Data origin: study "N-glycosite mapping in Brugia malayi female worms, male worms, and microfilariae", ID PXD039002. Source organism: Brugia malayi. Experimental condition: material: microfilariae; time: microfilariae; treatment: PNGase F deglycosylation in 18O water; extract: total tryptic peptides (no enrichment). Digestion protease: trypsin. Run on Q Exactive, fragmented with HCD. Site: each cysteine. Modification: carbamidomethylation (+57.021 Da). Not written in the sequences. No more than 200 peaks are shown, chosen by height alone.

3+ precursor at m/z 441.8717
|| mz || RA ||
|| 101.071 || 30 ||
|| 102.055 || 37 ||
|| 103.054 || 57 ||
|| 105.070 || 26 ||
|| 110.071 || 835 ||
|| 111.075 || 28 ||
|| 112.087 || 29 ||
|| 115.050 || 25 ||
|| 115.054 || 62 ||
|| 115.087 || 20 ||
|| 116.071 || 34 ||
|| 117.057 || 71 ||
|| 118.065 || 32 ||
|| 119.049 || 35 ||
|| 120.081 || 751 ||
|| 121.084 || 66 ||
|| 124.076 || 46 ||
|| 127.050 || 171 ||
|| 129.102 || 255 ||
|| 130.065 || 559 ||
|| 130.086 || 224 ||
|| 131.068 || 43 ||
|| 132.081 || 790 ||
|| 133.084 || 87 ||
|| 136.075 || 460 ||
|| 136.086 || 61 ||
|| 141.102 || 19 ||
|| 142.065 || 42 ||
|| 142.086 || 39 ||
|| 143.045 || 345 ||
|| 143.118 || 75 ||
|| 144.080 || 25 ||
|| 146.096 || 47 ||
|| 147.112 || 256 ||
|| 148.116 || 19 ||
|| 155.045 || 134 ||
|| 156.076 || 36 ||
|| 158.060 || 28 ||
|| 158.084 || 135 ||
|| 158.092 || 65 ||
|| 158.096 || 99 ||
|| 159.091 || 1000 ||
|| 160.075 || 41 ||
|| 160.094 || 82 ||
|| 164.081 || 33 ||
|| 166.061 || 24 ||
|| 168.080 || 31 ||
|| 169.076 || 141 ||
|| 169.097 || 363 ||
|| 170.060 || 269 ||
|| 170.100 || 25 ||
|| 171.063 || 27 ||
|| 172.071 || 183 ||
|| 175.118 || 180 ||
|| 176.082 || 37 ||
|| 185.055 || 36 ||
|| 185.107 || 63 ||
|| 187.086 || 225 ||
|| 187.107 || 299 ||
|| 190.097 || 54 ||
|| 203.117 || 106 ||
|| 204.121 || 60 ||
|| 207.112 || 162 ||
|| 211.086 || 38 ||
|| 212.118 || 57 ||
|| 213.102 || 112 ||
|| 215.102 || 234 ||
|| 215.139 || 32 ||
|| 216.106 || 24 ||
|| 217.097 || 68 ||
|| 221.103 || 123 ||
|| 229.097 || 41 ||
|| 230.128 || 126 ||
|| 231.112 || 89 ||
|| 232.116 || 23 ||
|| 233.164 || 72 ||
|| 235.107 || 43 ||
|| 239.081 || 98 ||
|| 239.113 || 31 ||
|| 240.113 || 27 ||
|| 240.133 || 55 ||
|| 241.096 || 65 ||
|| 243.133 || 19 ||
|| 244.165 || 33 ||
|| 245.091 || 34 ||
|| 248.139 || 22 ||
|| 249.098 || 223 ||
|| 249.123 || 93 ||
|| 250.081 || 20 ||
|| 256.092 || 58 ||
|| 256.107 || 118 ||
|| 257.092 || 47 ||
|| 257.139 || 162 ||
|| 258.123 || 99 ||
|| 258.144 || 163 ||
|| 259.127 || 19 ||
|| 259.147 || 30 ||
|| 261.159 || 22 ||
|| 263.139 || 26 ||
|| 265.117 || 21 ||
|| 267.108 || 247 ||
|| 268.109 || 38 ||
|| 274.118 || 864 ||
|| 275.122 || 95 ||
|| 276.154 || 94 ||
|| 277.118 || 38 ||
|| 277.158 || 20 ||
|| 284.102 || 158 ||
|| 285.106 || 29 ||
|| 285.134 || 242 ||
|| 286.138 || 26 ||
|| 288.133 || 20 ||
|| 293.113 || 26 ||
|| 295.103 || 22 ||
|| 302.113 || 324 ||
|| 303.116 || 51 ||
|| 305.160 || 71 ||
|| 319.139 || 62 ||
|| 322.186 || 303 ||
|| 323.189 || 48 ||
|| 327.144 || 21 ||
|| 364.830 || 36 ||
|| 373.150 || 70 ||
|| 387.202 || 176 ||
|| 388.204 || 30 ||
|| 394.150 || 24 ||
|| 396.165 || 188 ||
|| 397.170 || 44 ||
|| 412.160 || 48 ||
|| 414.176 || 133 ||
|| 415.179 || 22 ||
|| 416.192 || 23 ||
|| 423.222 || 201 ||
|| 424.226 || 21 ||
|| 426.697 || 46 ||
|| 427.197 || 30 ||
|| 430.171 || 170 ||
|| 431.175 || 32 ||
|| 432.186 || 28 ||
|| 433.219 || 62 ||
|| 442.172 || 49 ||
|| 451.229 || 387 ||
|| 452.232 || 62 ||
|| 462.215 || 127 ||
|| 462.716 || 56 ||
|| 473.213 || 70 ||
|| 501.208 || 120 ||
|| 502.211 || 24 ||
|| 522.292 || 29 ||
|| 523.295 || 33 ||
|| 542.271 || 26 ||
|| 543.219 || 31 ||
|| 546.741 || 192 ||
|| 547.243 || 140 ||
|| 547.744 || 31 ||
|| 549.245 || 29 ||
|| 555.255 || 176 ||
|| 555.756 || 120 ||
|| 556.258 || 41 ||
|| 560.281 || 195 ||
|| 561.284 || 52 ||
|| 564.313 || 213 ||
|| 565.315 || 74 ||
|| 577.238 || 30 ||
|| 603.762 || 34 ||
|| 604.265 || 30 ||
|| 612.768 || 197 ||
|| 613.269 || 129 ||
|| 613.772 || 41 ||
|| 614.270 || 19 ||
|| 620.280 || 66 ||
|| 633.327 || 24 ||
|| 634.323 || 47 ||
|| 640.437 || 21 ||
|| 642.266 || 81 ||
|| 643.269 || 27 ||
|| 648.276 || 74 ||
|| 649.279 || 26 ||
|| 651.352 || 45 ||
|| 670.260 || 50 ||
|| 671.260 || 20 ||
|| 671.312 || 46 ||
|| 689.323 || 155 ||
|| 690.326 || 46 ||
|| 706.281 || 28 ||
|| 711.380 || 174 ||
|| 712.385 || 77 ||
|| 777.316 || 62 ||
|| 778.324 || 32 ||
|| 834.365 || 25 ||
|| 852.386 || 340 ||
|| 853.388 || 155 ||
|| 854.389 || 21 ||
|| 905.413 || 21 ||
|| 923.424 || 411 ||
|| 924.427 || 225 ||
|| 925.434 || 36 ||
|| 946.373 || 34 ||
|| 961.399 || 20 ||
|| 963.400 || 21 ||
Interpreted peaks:
| m/z | ion |
|---|---|
| 147.11 | y1 |
| 276.15 | y2 |
| 423.22 | y3 |
| 212.12 | y3++ |
| 560.28 | y4 |
| 689.32 | y5 |
| 852.39 | y6 |
| 426.70 | y6++ |
| 923.42 | y7 |
| 462.22 | y7++ |
| 555.26 | y8++ |
| 612.77 | y9++ |
| 215.10 | b2 |
| 129.10 | y1-H2O |
| 130.09 | y1-NH3 |
| 258.14 | y2-H2O |
| 542.27 | y4-H2O |
| 671.31 | y5-H2O |
| 905.41 | y7-H2O |
| 546.74 | y8-NH3++ |
| 603.76 | y9-H2O++ |
| 187.11 | a2 |
| 373.15 | internal DWA |
| 396.17 | internal EHF-H2O |
| 412.16 | internal YEH-H2O |
| 414.18 | internal EHF |
| 430.17 | internal YEH |
| 501.21 | internal AYEH |
| 543.22 | internal EHFE |
| 577.24 | internal YEHF |
| 102.06 | imm. E |
| 110.07 | imm. H |
| 120.08 | imm. F |
| 136.08 | imm. Y |
| 159.09 | imm. W |
| 111.08 | imm. H 13C |
| 121.08 | imm. F 13C |
| 148.12 | y1 13C |
| 160.09 | imm. W 13C |
| 216.11 | b2 13C |
| 259.15 | y2-H2O 13C |
| 277.16 | y2 13C |
| 397.17 | internal EHF-H2O 13C |
| 415.18 | internal EHF 13C |
| 424.23 | y3 13C |
| 427.20 | y6++ 13C |
| 431.18 | internal YEH 13C |
| 462.72 | y7++ 13C |
| 502.21 | internal AYEH 13C |
| 547.24 | y8-NH3++ 13C |
| 547.74 | y8-NH3++ 13C2 |
| 555.76 | y8++ 13C |
| 556.26 | y8++ 13C2 |
| 561.28 | y4 13C |
| 604.27 | y9-H2O++ 13C |
| 613.27 | y9++ 13C |
| 613.77 | y9++ 13C2 |
| 614.27 | y9++ 13C3 |
| 690.33 | y5 13C |
| 853.39 | y6 13C |
| 854.39 | y6 13C2 |
| 924.43 | y7 13C |
| 925.43 | y7 13C2 |
Best candidate: VDWAYEHFEK (0.99)
PTMs: none | Calculated monoisotopic mass: 1322.5932 Da | Error: +0.1 ppm | Intensity explained: 43% | Bond coverage: 9 of 9 | From protein: 60S ribosomal protein L3, putative (bma-rpl-3, A0A158PYZ0) | Taxon: Brugia malayi | Measured neutral mass: 1322.593 Da